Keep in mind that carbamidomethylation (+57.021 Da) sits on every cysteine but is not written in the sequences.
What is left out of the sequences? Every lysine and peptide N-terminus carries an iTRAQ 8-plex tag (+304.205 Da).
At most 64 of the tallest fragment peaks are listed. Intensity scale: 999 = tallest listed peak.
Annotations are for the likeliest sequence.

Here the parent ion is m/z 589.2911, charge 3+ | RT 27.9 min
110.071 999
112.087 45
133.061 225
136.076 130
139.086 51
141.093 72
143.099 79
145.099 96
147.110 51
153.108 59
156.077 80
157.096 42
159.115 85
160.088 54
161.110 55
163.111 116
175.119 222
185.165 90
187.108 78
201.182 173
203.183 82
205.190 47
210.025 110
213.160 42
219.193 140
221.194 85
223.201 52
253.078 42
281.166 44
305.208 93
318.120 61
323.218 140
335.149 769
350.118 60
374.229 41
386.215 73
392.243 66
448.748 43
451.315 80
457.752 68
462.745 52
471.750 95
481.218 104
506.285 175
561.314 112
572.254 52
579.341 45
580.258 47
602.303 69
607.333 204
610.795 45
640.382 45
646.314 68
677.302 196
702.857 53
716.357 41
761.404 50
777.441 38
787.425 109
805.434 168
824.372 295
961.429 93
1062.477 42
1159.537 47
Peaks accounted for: 175.119 y1+ +R; 335.149 y2+ +C; 677.302 y5+ +NID; 824.372 y6+ +F; 961.429 y7+ +H; 481.218 y7++; 1062.477 y8+ +T; 1159.537 y9+ +P; 392.243 b1+ +S; 506.285 b2+ +N; 607.333 b3+ +T; 805.434 b5+ +PT; 471.750 b6++ +H; 602.303 b8++ +FN; 716.357 b10++ +ID; 318.120 y2-NH3+; 787.425 b5-H2O+; 462.745 b6-H2O++; 579.341 a3+; 777.441 a5+; 110.071 imm(H); 112.087 imm(R-NH3)
Candidate: SNTPTHFNIDCR, probability 99%
Monoisotopic mass: 1764.8520 Da; Matched intensity: 55%; Species: Penaeus vannamei; Residues whose order the peaks leave open: I9-D10

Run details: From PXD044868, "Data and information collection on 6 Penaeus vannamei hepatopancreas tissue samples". Source organism: Penaeus vannamei. Recorded for this sample: material: hepatopancreas; treatment: white spot syndrome virus infection; time: 12 h post infection. The proteins were cleaved with trypsin. Measurements were performed with Q Exactive HF as the instrument.